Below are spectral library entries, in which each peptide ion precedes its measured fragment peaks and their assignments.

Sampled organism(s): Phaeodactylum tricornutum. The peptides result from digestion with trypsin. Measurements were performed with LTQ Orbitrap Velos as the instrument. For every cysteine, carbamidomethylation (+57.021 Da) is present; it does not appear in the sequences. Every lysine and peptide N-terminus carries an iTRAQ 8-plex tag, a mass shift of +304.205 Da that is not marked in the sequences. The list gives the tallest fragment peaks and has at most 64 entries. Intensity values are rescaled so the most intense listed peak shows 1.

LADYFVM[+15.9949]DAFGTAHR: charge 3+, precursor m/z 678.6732
- 110.071 = 0.03 = immonium H
- 136.076 = 0.50 = immonium Y
- 166.086 = 0.07
- 175.119 = 0.25 = y1+
- 183.113 = 0.03
- 187.071 = 0.03 = int. AD
- 199.072 = 0.03
- 201.183 = 0.03
- 219.149 = 0.04
- 219.195 = 0.03
- 247.112 = 0.05 = int. VM[+15.9949]
- 263.070 = 0.21 = int. M[+15.9949]D
- 283.142 = 0.02
- 295.151 = 0.05 = y2-NH3+
- 302.684 = 0.03
- 305.209 = 0.06
- 312.178 = 0.09 = y2+
- 334.106 = 0.10 = int. M[+15.9949]DA
- 344.679 = 0.04 = y6++
- 362.138 = 0.12 = int. VM[+15.9949]D
- 383.215 = 0.07 = y3+
- 390.297 = 0.03 = a1+
- 418.293 = 0.28 = b1+
- 451.312 = 0.06
- 457.750 = 0.08
- 477.270 = 0.03
- 484.262 = 0.10 = y4+
- 489.330 = 0.12 = b2+
- 507.283 = 0.03
- 511.232 = 0.04 = y9++
- 523.270 = 0.03 = y5-H2O+
- 524.259 = 0.04 = y5-NH3+
- 528.759 = 0.03
- 532.300 = 0.03
- 541.284 = 0.56 = y5+
- 603.361 = 0.04
- 604.358 = 0.94 = b3+
- 606.309 = 0.03
- 606.818 = 0.03
- 627.835 = 0.07
- 651.375 = 0.04
- 657.342 = 0.06 = precursor-CH4SO+++
- 657.656 = 0.03
- 671.327 = 0.04 = y6-NH3+
- 688.352 = 0.64 = y6+
- 739.424 = 0.16 = a4+
- 742.435 = 0.02
- 759.389 = 0.38 = y7+
- 766.418 = 0.06
- 767.421 = 1.00 = b4+
- 856.417 = 0.03
- 857.397 = 0.02 = y8-NH3+
- 874.417 = 0.50 = y8+
- 886.499 = 0.15 = a5+
- 913.501 = 0.04
- 914.489 = 0.86 = b5+
- 930.428 = 0.05
- 939.437 = 0.03
- 957.453 = 0.43 = y9-CH4SO+
- 1013.559 = 0.24 = b6+
- 1021.451 = 0.26 = y9+
- 1056.524 = 0.17 = y10-CH4SO+
- 1120.520 = 0.09 = y10+
- 1203.602 = 0.02
Match probability: 99%

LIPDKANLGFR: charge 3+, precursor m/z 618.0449
- 136.076 = 0.06
- 139.087 = 0.12
- 141.094 = 0.08
- 143.101 = 0.06
- 145.108 = 0.07
- 147.110 = 0.09
- 149.116 = 0.14
- 157.097 = 0.15
- 158.092 = 0.05 = y1-NH3+
- 159.104 = 0.12
- 161.111 = 0.11
- 175.119 = 0.19 = y1+
- 191.086 = 0.06
- 199.181 = 0.06
- 201.184 = 0.18
- 203.183 = 0.16
- 205.190 = 0.25
- 219.194 = 0.21
- 221.194 = 0.17
- 223.201 = 0.22
- 265.170 = 0.09
- 293.165 = 0.16
- 305.208 = 0.21
- 368.215 = 0.73
- 369.225 = 0.06
- 379.214 = 0.06
- 390.298 = 0.09 = a1+
- 396.211 = 0.42
- 414.298 = 0.09
- 418.292 = 0.91 = b1+
- 432.310 = 0.25
- 448.307 = 0.05
- 450.321 = 1.00
- 483.246 = 0.06
- 503.382 = 0.06 = a2+
- 514.286 = 0.06
- 531.376 = 0.52 = b2+
- 555.338 = 0.38 = y7++
- 556.312 = 0.11
- 581.362 = 0.17
- 599.373 = 0.37
- 600.358 = 0.16
- 601.306 = 0.09
- 606.333 = 0.06 = y5+
- 609.384 = 0.05
- 612.372 = 0.06 = precursor-NH3+++
- 661.378 = 0.91 = y9++
- 677.372 = 0.11 = y6+
- 717.920 = 0.32 = y10++
- 722.915 = 0.07
- 743.454 = 0.11 = b4+
- 774.463 = 0.65
- 794.502 = 0.18
- 805.470 = 0.06
- 815.463 = 0.13
- 843.500 = 0.08
- 852.506 = 0.16
- 855.526 = 0.06
- 931.560 = 0.08
- 1017.551 = 0.14
- 1130.629 = 0.07
- 1243.715 = 0.08
- 1321.750 = 0.21 = y9+
- 1547.901 = 0.07
Match probability: 99%

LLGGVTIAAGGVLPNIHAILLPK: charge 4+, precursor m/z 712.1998
- 185.128 = 0.04 = int. IA
- 187.145 = 0.03 = int. TI-CO
- 214.119 = 0.04 = int. GGV
- 215.138 = 0.04 = int. TI
- 219.194 = 0.07
- 274.688 = 0.11 = y2++
- 285.156 = 0.05 = int. AGGV
- 305.211 = 0.04 = whole tag
- 323.217 = 0.03
- 325.187 = 0.04 = int. LPN
- 356.196 = 0.04
- 372.748 = 0.10
- 414.267 = 0.58
- 418.294 = 0.13 = b1+
- 423.272 = 0.42
- 451.317 = 0.09 = y1+
- 456.808 = 0.05
- 469.280 = 0.03
- 470.809 = 0.77
- 479.815 = 0.25
- 515.333 = 0.43
- 531.377 = 0.13 = b2+
- 533.287 = 0.06
- 548.368 = 0.74 = y2+
- 550.852 = 0.09
- 579.362 = 0.06
- 588.403 = 0.04 = b3+
- 607.871 = 0.10
- 645.422 = 0.18 = b4+
- 646.360 = 0.07
- 661.449 = 0.15 = y3+
- 710.451 = 0.54 = y10++
- 744.490 = 0.31 = b5+
- 759.450 = 0.05
- 766.993 = 0.27 = y11++
- 774.535 = 0.12 = y4+
- 801.508 = 0.05
- 816.523 = 0.08 = y12++
- 827.527 = 0.46 = b6-H2O+
- 844.527 = 0.07
- 845.039 = 0.26 = y13++
- 845.537 = 1.00 = b6+
- 859.485 = 0.08
- 872.536 = 0.10
- 873.550 = 0.93 = y14++
- 887.620 = 0.11 = y5+
- 909.068 = 0.54 = y15++
- 915.530 = 0.06
- 924.190 = 0.04
- 940.615 = 0.05 = b7-H2O+
- 944.587 = 0.36
- 958.638 = 0.25
- 1001.120 = 0.06 = y17++
- 1001.648 = 0.04
- 1029.658 = 0.13 = b8+
- 1085.634 = 0.04
- 1093.172 = 0.04 = b20++
- 1093.679 = 0.07 = b20++ isotope
- 1095.715 = 0.14 = y7+
- 1198.722 = 0.05
- 1199.770 = 0.05
- 1214.740 = 0.06 = b11+
- 1340.789 = 0.04
- 1419.907 = 0.09 = y10+
Match probability: 99%

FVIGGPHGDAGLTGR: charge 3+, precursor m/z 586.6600
- 110.071 = 0.08 = immonium H
- 136.075 = 0.10
- 141.101 = 0.09
- 143.102 = 0.11
- 145.096 = 0.16
- 145.108 = 0.09
- 147.109 = 0.10
- 159.105 = 0.08
- 161.110 = 0.13
- 162.097 = 0.08
- 175.118 = 0.10 = y1+
- 201.184 = 0.11
- 219.194 = 0.23
- 221.194 = 0.10
- 223.201 = 0.09
- 305.209 = 0.20 = whole tag
- 361.226 = 0.09
- 417.296 = 0.12
- 418.294 = 1.00
- 451.314 = 0.38
- 452.279 = 0.13 = b1+
- 490.750 = 0.25 = y10++
- 492.799 = 0.33
- 503.292 = 0.13 = y5+
- 506.796 = 0.46 = b7++
- 508.338 = 0.14
- 519.256 = 0.13 = y11++
- 535.311 = 0.12 = b8++
- 547.773 = 0.33 = y12++
- 551.348 = 0.22 = b2+
- 564.398 = 0.25
- 572.308 = 0.08
- 574.333 = 0.25 = y6+
- 580.654 = 0.27 = precursor-H2O+++
- 582.101 = 0.11
- 592.817 = 0.31 = b9++
- 604.305 = 0.16 = y13++
- 628.340 = 0.12 = b10++
- 654.339 = 0.20
- 664.432 = 0.12 = b3+
- 670.422 = 0.88
- 689.356 = 0.14 = y7+
- 721.454 = 0.12 = b4+
- 726.963 = 0.44
- 727.384 = 0.69
- 746.379 = 0.60 = y8+
- 753.367 = 0.11
- 754.362 = 0.13
- 754.466 = 0.16
- 769.968 = 0.08
- 778.472 = 0.31 = b5+
- 792.416 = 0.09 = b14++
- 805.907 = 0.10
- 806.026 = 0.08
- 807.943 = 0.13
- 866.442 = 0.09
- 867.564 = 0.22
- 868.555 = 0.08
- 883.438 = 0.13 = y9+
- 914.493 = 0.08
- 1027.522 = 0.08
- 1027.688 = 0.10
- 1028.540 = 0.10
- 1094.525 = 0.14 = y12+
Match probability: 99%